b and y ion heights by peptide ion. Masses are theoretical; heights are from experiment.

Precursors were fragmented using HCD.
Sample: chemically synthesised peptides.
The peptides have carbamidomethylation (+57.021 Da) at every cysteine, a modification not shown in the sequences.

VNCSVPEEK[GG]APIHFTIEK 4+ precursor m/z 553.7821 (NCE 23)
[147.113,2.0] = y1|[214.119,13.0] = b2|[374.149,4.0] = b3|[387.711,3.0] = y6++|[461.181,9.0] = b4|[476.261,3.0] = y11+++|[492.779,4.0] = y8++|[519.275,1.0] = y12+++|[525.924,1.0] = b13+++|[528.298,6.0] = y9++|
[551.626,100.0] = y13+++|[560.250,9.0] = b5|[584.649,4.0] = y14+++|[613.660,3.0] = y15+++|[637.356,3.0] = y5|[649.367,6.0] = y10++|[667.003,43.0] = y16+++|[689.339,1.0] = b17+++|[705.018,27.0] = y17+++|[713.888,10.0] = y11++|
[774.414,2.0] = y6|[778.409,7.0] = y12++|[786.345,1.0] = b7|[826.936,55.0] = y13++|[876.470,4.0] = y14++|[919.986,5.0] = y15++|[984.551,2.0] = y8

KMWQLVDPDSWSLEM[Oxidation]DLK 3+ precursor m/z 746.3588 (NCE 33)
[147.113,41.0] = y1|[260.197,32.0] = y2|[375.224,19.0] = y3|[522.259,21.0] = y4|[574.281,8.0] = b4|[600.790,7.0] = b10++|[651.302,50.0] = y5|[668.808,11.0] = y11++|[687.365,29.0] = b5|[764.386,49.0] = y6|
[786.433,36.0] = b6|[851.418,100.0] = y7|[901.460,87.0] = b7|[1037.497,22.0] = y8|[1113.540,20.0] = b9|[1124.529,20.0] = y9|[1200.572,33.0] = b10|[1239.556,7.0] = y10|[1451.636,11.0] = y12

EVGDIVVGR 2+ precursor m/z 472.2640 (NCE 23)
[175.119,2.0] = y1|[229.118,23.0] = b2|[232.140,40.0] = y2|[272.184,5.0] = y5++|[286.140,4.0] = b3|[331.209,66.0] = y3|[358.208,4.0] = y7++|[401.167,4.0] = b4|[407.743,2.0] = y8++|[430.277,100.0] = y4|
[514.251,5.0] = b5|[543.361,38.0] = y5|[613.319,2.0] = b6|[658.388,9.0] = y6|[715.410,96.0] = y7|[814.478,1.0] = y8

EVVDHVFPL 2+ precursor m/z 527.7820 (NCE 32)
[132.102,11.0] = y1|[229.118,4.0] = b2|[229.155,100.0] = y2|[376.223,4.0] = y3|[580.273,19.0] = b5|[679.341,23.0] = b6|[826.409,22.0] = b7

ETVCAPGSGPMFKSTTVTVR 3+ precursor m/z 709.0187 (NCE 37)
[175.119,15.0] = y1|[231.098,14.0] = b2|[330.166,20.0] = b3|[375.235,10.0] = y3|[474.303,5.0] = y4|[575.351,7.0] = y5|[633.847,13.0] = y11++|[662.358,13.0] = y12++|[676.399,11.0] = y6|[705.874,15.0] = y13++|
[734.385,19.0] = y14++|[763.431,49.0] = y7|[782.911,100.0] = y15++|[818.430,18.0] = y16++|[891.526,37.0] = y8|[898.445,6.0] = y17++|[1038.594,29.0] = y9|[1169.635,7.0] = y10|[1266.688,13.0] = y11|[1323.709,9.0] = y12|
[1410.741,4.0] = y13|[1467.762,10.0] = y14|[1564.815,6.0] = y15

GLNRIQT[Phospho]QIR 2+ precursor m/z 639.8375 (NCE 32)
[171.113,13.0] = b2|[175.119,100.0] = y1|[285.156,6.0] = b3|[288.203,25.0] = y2|[416.262,77.0] = y3|[441.257,40.0] = b4|[554.341,27.0] = b5|[682.399,42.0] = b6|[725.334,6.0] = y5|[838.418,10.0] = y6|
[1104.556,9.0] = b9

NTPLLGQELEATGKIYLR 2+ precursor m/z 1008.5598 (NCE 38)
[175.119,38.0] = y1|[216.098,27.0] = b2|[288.203,17.0] = y2|[313.151,12.0] = b3|[426.235,19.0] = b4|[451.266,20.0] = y3|[564.350,21.0] = y4|[582.343,3.0] = y10++|[692.445,5.0] = y5|[739.404,9.0] = y13++|
[749.467,30.0] = y6|[795.946,9.0] = y14++|[850.515,32.0] = y7|[852.488,5.0] = y15++|[901.015,16.0] = y16++|[921.552,74.0] = y8|[1050.594,68.0] = y9|[1163.678,63.0] = y10|[1292.721,52.0] = y11|[1420.779,19.0] = y12|
[1477.801,100.0] = y13|[1590.885,27.0] = y14|[1801.022,4.0] = y16

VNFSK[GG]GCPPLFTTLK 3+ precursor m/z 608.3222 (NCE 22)
[147.113,2.0] = y1|[214.119,22.0] = b2|[361.187,6.0] = b3|[361.245,1.0] = y3|[374.193,1.0] = b6++|[410.252,2.0] = y7++|[448.219,3.0] = b4|[454.208,15.0] = b7++|[458.779,100.0] = y8++|[462.292,2.0] = y4|
[502.735,6.0] = b8++|[538.794,2.0] = y9++|[607.803,2.0] = b10++|[688.374,5.0] = y11++|[690.357,4.0] = b5|[722.445,4.0] = y6|[731.890,16.0] = y12++|[747.378,3.0] = b6|[805.424,40.0] = y13++|[819.497,29.0] = y7|
[838.927,1.0] = b14++|[862.445,17.0] = y14++|[907.409,32.0] = b7|[916.550,55.0] = y8|[1133.602,3.0] = y10

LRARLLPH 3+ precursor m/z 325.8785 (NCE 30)
[156.077,100.0] = y1|[249.169,98.0] = b4++|[253.130,30.0] = y2|[270.192,6.0] = b2|[305.711,42.0] = b5++|[341.230,4.0] = b3|[353.722,8.0] = y6++|[362.253,68.0] = b6++|[366.214,2.0] = y3|[410.779,44.0] = b7++|
[497.331,5.0] = b4|[610.415,2.0] = b5|[723.499,2.0] = b6

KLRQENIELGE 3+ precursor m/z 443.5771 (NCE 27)
[148.060,60.0] = y1|[205.082,54.0] = y2|[318.166,4.0] = y3|[385.219,10.0] = b6++|[441.761,35.0] = b7++|[506.283,100.0] = b8++|[562.825,37.0] = b9++|[591.336,25.0] = b10++|[655.389,2.0] = b5|[769.432,5.0] = b6|
[882.516,4.0] = b7|[1011.558,8.0] = b8

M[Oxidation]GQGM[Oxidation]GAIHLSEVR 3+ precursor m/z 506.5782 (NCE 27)
[175.119,5.0] = y1|[205.064,16.0] = b2|[274.187,30.0] = y2|[333.123,18.0] = b3|[370.706,29.0] = y6++|[390.144,2.0] = b4|[403.230,3.0] = y3|[427.248,10.0] = y7++|[458.194,7.0] = b9++|[462.767,6.0] = y8++|
[490.262,27.0] = y4|[491.277,48.0] = y9++|[514.736,2.0] = b10++|[564.795,14.0] = y10++|[593.306,100.0] = y11++|[594.201,2.0] = b6|[603.346,32.0] = y5|[622.774,4.0] = b12++|[657.335,15.0] = y12++|[665.238,3.0] = b7|
[685.846,37.0] = y13++|[740.405,21.0] = y6|[778.322,4.0] = b8|[853.489,5.0] = y7|[981.548,4.0] = y9

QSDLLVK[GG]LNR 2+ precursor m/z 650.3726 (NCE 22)
[175.119,14.0] = y1|[216.098,16.0] = b2|[289.162,25.0] = y2|[331.125,9.0] = b3|[402.246,31.0] = y3|[428.772,10.0] = y6++|[444.209,17.0] = b4|[542.827,10.0] = y8++|[557.293,21.0] = b5|[644.384,100.0] = y4|
[656.361,15.0] = b6|[743.452,94.0] = y5|[856.536,45.0] = y6|[898.499,11.0] = b7|[969.620,9.0] = y7|[1084.647,22.0] = y8

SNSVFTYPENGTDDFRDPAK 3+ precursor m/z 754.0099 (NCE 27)
[147.113,3.0] = y1|[202.082,25.0] = b2|[289.114,21.0] = b3|[315.203,26.0] = y3|[388.183,7.0] = b4|[535.251,2.0] = b5|[618.286,4.0] = y11++|[636.299,1.0] = b6|[682.807,1.0] = y12++|[731.334,72.0] = y13++|
[733.399,5.0] = y6|[812.866,35.0] = y14++|[848.426,3.0] = y7|[863.389,43.0] = y15++|[936.924,100.0] = y16++|[963.453,1.0] = y8|[973.414,2.0] = b17++|[986.458,16.0] = y17++|[1029.974,20.0] = y18++|[1121.522,2.0] = y10|
[1235.565,2.0] = y11|[1412.596,1.0] = b13|[1461.661,6.0] = y13